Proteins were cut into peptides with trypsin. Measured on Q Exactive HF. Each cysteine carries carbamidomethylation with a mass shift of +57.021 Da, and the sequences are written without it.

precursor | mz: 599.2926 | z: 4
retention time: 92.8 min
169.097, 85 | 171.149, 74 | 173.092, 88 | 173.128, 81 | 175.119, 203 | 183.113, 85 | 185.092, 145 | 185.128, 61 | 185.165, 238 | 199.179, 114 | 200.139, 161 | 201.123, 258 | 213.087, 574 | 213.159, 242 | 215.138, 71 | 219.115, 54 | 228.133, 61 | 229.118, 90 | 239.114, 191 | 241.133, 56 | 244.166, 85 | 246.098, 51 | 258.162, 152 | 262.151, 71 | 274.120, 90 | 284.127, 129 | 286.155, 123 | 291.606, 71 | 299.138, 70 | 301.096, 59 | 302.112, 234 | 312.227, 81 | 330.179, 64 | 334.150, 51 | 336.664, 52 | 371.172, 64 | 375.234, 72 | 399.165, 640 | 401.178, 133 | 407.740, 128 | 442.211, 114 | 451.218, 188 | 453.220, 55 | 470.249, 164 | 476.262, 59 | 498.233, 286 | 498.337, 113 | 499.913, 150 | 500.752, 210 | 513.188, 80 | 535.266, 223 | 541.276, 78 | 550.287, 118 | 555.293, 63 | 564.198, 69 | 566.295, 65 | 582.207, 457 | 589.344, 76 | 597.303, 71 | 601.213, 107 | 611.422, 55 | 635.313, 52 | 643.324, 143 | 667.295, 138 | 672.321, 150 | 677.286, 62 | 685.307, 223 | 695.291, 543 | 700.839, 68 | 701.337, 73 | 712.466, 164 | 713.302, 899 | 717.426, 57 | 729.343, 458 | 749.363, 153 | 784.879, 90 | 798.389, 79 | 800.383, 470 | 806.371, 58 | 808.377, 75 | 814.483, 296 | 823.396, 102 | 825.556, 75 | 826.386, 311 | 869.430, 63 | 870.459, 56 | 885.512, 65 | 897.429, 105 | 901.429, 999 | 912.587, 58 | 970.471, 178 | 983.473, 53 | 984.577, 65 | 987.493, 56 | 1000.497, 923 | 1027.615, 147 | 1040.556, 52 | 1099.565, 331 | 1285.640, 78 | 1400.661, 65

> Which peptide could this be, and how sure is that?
{"HTCGGSLIAPDWVVTAGHCISR": "confident, 99%"}

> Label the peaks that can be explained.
{"901.429": "y8", "1000.497": "y9", "713.302": "b7", "399.165": "internal PDW", "213.087": "internal PD", "695.291": "b7-H2O", "800.383": "y7", "729.343": "y6", "582.207": "b6-H2O", "1099.565": "y10", "826.386": "b8", "498.233": "internal PDWV", "201.123": "internal SL", "302.112": "internal DW", "685.307": "a7", "535.266": "y4", "500.752": "y9++", "175.119": "y1", "239.114": "b2", "451.218": "y8++", "749.363": "y13++", "258.162": "internal WV-CO", "499.913": "y13+++", "672.321": "y5", "185.092": "internal PD-CO", "643.324": "y11++", "401.178": "internal DWV", "286.155": "internal WV", "550.287": "y10++", "442.211": "y8-H2O++", "897.429": "b9", "274.120": "internal CI", "784.879": "y14++", "173.092": "internal TA", "169.097": "internal AP", "183.113": "internal SL-H2O", "173.128": "internal SL-CO", "513.188": "b5", "798.389": "a8", "541.276": "y10-H2O++", "1285.640": "y11", "808.377": "b8-H2O", "701.337": "y12++ 13C", "375.234": "y3", "262.151": "y2", "291.606": "b6-H2O++", "597.303": "internal PDWVV", "700.839": "y12++", "1400.661": "y12", "869.430": "a9", "185.128": "internal IA", "983.473": "y9-NH3", "336.664": "y5++"}

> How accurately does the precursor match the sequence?
Against the calculated m/z of 599.2915, the error is +1.8 ppm.